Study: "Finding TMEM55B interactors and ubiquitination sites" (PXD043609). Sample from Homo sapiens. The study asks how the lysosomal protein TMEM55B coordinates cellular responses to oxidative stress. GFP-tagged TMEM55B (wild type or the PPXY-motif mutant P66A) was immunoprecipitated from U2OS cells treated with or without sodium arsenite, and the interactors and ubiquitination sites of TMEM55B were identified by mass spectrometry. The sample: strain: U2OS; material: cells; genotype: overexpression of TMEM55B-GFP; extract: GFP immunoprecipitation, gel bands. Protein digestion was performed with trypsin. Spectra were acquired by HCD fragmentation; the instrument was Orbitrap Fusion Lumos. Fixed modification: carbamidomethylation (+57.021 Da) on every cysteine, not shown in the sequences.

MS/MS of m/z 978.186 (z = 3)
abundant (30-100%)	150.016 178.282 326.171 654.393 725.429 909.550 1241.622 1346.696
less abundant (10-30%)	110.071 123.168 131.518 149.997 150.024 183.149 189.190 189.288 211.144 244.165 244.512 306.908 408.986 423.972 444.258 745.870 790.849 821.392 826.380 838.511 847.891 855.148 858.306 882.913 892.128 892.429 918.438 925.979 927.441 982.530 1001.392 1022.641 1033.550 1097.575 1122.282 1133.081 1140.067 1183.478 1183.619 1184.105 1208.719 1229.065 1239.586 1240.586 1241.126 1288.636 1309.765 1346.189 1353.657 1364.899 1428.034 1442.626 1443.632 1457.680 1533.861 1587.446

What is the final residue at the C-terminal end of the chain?
That is arginine (R).

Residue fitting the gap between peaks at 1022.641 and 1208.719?
Measured gap 186.078 versus residue mass 186.079: a match to tryptophan (W).

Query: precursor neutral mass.
A neutral mass of 2931.536 Da follows from (m/z − 1.00728) × 3.

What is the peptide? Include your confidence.
- AGLPLDTAETLDMASHTWLALAPLPTAR 0.90

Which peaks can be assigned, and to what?
654.393 y6, 1346.696 y25++ isotope, 909.550 y9, 326.171 internal-PLD, 725.429 y7, 1346.189 y25++, 838.511 y8, 1097.575 y20++, 1183.619 y22++, 1022.641 y10, 1208.719 y11, 1140.067 b22++, 110.071 immonium H, 1133.081 y21++, 1241.126 y23++, 1533.861 y14, 925.979 y17++, 444.258 y4, 1309.765 y12, 982.530 y18++

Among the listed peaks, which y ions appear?
y4, y6, y7, y8, y9, y10, y11, y12, y14, y17, y18, y20, y21, y22, y23 and y25.

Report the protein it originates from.
Kelch domain-containing protein 8B (KLHDC8B, Q8IXV7), residues 42 to 69.

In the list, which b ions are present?
b22.